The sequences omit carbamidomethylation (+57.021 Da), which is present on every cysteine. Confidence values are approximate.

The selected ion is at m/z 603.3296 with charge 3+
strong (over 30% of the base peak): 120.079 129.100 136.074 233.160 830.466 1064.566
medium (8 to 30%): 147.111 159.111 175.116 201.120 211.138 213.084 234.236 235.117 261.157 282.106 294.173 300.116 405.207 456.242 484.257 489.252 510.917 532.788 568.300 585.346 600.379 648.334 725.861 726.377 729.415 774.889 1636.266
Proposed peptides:
1. FLPDSLAPHTEAQLLR (prob. 90%)
Modified residues: none | Chemical formula: C82H130N22O24 | Theoretical neutral mass: 1806.9628 Da | Mass error: +2.3 ppm | Explained intensity: 66% | Cleavages seen: 9 of 15 | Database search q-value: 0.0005 | Residues the ladder does not order: F1-L2, D4-L6, A12-L15
Annotated peaks: 120.079 [imm. F], 175.116 [y1], 201.120 [int SL], 213.084 [int PD], 233.160 [a2], 235.117 [int PH], 261.157 [b2], 282.106 [int PDS-18], 300.116 [int PDS], 484.257 [y8^2], 532.788 [y9^2], 568.300 [y10^2], 600.379 [y5], 725.861 [y13^2], 726.377 [b7-18], 729.415 [y6], 830.466 [y7], 1064.566 [y9]

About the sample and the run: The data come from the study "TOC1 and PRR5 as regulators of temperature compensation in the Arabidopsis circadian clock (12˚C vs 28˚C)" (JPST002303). The sample was obtained from Arabidopsis thaliana. The sample was digested using trypsin. Fragmentation was carried out by HCD, with Orbitrap Exploris 480 as the instrument.